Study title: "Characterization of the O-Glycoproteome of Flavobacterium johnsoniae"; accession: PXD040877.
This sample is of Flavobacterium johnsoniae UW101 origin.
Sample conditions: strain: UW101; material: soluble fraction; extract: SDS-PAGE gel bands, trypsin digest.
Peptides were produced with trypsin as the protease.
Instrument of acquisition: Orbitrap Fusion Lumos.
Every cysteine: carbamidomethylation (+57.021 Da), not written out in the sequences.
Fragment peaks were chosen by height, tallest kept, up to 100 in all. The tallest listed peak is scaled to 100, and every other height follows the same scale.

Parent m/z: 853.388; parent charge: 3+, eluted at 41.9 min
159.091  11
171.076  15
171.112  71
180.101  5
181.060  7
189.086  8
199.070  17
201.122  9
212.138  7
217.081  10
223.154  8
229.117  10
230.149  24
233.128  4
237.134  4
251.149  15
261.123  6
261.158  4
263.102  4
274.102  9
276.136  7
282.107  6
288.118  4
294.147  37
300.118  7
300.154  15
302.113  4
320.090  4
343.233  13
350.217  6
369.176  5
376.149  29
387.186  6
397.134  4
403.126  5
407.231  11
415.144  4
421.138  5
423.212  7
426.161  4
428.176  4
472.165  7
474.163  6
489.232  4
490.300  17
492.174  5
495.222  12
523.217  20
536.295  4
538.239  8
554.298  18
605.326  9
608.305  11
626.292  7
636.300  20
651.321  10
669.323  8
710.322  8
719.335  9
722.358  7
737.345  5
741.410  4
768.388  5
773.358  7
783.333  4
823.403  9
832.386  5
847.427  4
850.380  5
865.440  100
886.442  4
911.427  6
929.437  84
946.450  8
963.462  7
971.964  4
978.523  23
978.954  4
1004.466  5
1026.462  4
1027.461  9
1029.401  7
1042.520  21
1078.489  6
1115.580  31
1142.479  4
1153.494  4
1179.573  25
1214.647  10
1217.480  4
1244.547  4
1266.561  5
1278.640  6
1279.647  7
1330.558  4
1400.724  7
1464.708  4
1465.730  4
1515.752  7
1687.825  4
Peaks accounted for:
294.147 → y2
407.231 → y3
554.298 → y4
669.323 → y5
832.386 → y6
929.437 → y7
1042.520 → y8
1179.573 → y9
1278.640 → y10
171.112 → b2
300.154 → b3
387.186 → b4
230.149 → y2-CH4SO
276.136 → y2-H2O
343.233 → y3-CH4SO
490.300 → y4-CH4SO
605.326 → y5-CH4SO
768.388 → y6-CH4SO
865.440 → y7-CH4SO
911.427 → y7-H2O
978.523 → y8-CH4SO
1115.580 → y9-CH4SO
1214.647 → y10-CH4SO
1400.724 → y11-CH4SO
1515.752 → y12-CH4SO
369.176 → b4-H2O
274.102 → int(TDG)
288.118 → int(TAD)
320.090 → int(DGM[+15.9949])
350.217 → int(VHL)
376.149 → int(PYD)
421.138 → int(TDGM[+15.9949])
423.212 → int(WVH)
426.161 → int(YDF)
489.232 → int(LPYD)
523.217 → int(PYDF)
536.295 → int(WVHL)
538.239 → int(DWVH)
636.300 → int(PYDFL)
783.333 → int(PYDFLM[+15.9949])
159.091 → W immonium
1279.647 → y10 isotope
Assignment: AVESTDGM[+15.9949]TADWVHLPYDFLM[+15.9949]K - 99%
Modified residues: oxidation on M8 and oxidation on M21 | Chemical formula: C114H168N26O37S2 | Theoretical neutral mass: 2557.1505 Da | Backbone bonds with an ion: 12 of 21 | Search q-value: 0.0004 | Species: Flavobacterium johnsoniae | Order taken from the database: A1-V2, T5-W12, M21-K22